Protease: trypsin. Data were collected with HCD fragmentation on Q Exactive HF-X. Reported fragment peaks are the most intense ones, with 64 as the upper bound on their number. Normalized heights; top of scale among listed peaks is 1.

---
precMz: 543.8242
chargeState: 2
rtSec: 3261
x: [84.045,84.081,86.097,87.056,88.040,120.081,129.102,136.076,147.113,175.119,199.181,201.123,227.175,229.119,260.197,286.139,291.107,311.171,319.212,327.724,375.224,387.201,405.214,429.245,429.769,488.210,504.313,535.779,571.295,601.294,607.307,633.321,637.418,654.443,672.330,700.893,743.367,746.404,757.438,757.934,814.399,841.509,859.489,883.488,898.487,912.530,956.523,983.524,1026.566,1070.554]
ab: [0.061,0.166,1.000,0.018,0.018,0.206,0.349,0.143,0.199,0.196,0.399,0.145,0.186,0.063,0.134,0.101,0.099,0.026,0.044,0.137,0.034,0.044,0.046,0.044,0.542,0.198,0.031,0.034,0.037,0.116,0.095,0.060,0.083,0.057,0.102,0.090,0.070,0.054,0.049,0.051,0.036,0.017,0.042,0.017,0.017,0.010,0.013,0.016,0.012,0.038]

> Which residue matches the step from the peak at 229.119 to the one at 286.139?
It works out to 57.020, which fits glycine (G) (residue mass 57.021).

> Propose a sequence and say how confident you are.
LDGFPLLRR [good, 90%]

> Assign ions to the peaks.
{"86.097": "imm. L/I", "88.040": "imm. D", "120.081": "imm. F", "175.119": "y1", "199.181": "LL-28 internal", "201.123": "a2", "227.175": "LL internal", "229.119": "b2", "286.139": "b3", "319.212": "y5-17^2", "327.724": "y5^2", "429.769": "y7^2", "637.418": "y5-17", "654.443": "y5", "841.509": "y7-17", "912.530": "b8", "956.523": "y8-17"}
Likely interfering peptide: SREDLAAAVSVSTKFPAYEK, 4+, precursor 543.04. Ions: y1 147.113, b4 488.210, b5 601.294, y5 607.307, b6 672.330, b7 743.367, y8 983.524, y9 1070.554